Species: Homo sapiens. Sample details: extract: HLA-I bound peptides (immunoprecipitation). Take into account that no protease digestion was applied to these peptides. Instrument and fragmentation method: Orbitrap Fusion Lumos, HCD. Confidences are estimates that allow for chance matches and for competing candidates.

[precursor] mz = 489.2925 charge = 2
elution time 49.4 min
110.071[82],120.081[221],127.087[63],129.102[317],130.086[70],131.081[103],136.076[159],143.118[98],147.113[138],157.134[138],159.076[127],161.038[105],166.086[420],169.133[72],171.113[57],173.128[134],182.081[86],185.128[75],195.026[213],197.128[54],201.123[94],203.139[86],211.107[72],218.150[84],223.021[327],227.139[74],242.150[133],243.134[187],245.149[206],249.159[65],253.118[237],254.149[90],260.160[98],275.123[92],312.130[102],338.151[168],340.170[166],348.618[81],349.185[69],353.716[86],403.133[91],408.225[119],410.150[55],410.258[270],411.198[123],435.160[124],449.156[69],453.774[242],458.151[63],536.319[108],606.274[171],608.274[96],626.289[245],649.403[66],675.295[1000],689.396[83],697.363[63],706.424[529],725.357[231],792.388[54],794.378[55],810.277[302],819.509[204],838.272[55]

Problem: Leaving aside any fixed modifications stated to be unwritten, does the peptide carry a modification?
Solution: The answer is no.

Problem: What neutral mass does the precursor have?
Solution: Multiplying (m/z − 1.00728) by 2 gives a neutral mass of 976.570 Da.

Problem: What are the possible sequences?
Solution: ASLGLKFNK
Estimated confidence: 0.99

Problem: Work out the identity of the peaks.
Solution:
147.113,y1
408.225,y3
536.319,y4
649.403,y5
706.424,y6
353.716,y6^2
819.509,y7
410.258,y7^2
453.774,y8^2
159.076,b2
129.102,y1-18
130.086,y1-17
689.396,y6-17
254.149,b3-18
131.081,a2
120.081,F immonium
Further peaks fit a co-eluting peptide: SSHVTNVSF (2+, m/z 489.24): y1 166.086, y2 253.118, b3 312.130, b4 411.198, b6 626.289, b7 725.357